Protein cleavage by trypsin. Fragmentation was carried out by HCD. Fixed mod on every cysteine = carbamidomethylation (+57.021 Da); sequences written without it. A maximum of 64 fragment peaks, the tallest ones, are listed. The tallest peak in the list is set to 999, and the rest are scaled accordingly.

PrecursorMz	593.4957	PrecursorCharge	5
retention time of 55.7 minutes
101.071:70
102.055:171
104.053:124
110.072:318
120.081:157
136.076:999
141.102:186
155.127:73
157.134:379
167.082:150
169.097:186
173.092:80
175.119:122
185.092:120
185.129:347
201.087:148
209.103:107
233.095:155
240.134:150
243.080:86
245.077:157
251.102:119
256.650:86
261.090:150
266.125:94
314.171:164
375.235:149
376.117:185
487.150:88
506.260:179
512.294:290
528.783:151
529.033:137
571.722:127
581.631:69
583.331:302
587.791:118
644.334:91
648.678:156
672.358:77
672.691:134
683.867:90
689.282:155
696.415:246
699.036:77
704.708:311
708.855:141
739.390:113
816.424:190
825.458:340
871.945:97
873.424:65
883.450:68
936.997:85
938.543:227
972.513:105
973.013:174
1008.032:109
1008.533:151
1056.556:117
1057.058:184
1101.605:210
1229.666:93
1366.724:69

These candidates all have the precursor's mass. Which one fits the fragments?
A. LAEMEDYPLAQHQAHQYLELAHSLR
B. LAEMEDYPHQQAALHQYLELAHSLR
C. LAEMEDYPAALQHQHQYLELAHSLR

Selected: C, LAEMEDYPAALQHQHQYLELAHSLR.

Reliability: 99%
Assigned peaks:
ion	m/z
y1	175.119
y3	375.235
y4	512.294
y4^2+	256.650
y5	583.331
y6	696.415
y7	825.458
y8	938.543
y9	1101.605
y10	1229.666
y11	1366.724
y11^2+	683.867
y13^2+	816.424
y15^2+	936.997
y16^2+	972.513
y16^3+	648.678
y17^2+	1008.032
y17^3+	672.358
y18^2+	1056.556
y18^3+	704.708
b2	185.129
b3	314.171
b6	689.282
y14-NH3^2+	871.945
a2	157.134
int PA-CO	141.102
int PA	169.097
int AE-CO	173.092
int AE	201.087
int AH	209.103
int EM-CO	233.095
int PAA	240.134
int EM-H2O	243.080
int ED	245.077
int EM	261.090
int QH	266.125
int MED	376.117
immonium Q	101.071
immonium E	102.055
immonium M	104.053
immonium H	110.072
immonium Y	136.076
y17^3+ isotope	672.691
y16^2+ isotope	973.013
y17^2+ isotope	1008.533
y18^2+ isotope	1057.058